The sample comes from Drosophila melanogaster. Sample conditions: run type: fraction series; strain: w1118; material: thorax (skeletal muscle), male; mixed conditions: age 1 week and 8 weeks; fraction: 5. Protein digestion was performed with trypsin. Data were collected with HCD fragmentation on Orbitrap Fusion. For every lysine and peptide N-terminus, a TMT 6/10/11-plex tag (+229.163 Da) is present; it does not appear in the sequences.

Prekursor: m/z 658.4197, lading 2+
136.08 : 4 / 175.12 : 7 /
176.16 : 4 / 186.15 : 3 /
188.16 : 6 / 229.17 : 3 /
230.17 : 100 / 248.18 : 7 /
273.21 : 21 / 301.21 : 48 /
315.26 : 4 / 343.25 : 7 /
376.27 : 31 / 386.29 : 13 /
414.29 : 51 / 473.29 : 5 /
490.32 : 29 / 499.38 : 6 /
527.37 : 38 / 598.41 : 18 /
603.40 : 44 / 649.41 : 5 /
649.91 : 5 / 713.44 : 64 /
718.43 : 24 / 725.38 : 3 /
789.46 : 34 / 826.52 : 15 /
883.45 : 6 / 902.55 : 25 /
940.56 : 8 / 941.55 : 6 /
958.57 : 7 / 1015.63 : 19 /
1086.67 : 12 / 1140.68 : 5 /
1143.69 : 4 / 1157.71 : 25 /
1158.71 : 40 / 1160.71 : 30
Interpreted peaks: 376.27 -> y1 +K, 490.32 -> y2 +N, 603.40 -> y3 +I, 718.43 -> y4 +D, 789.46 -> y5 +A, 902.55 -> y6 +L, 1015.63 -> y7 +L, 301.21 -> b1 +A, 414.29 -> b2 +L, 527.37 -> b3 +L, 598.41 -> b4 +A, 713.44 -> b5 +D, 826.52 -> b6 +I, 940.56 -> b7 +N, 473.29 -> y2-NH3, 273.21 -> a1, 386.29 -> a2, 499.38 -> a3, 649.41 -> p-H2O 2+, 649.91 -> p-NH3 2+, 230.17 -> intact tag
Top candidate: ALLADINK (almost certain, 99%)
Molecular formula: C54[13C]8H108N12[15N]2O16 | Precursor mass error: -2.2 ppm | Intensity explained: 77% | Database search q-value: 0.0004 | Residues whose order the peaks leave open: none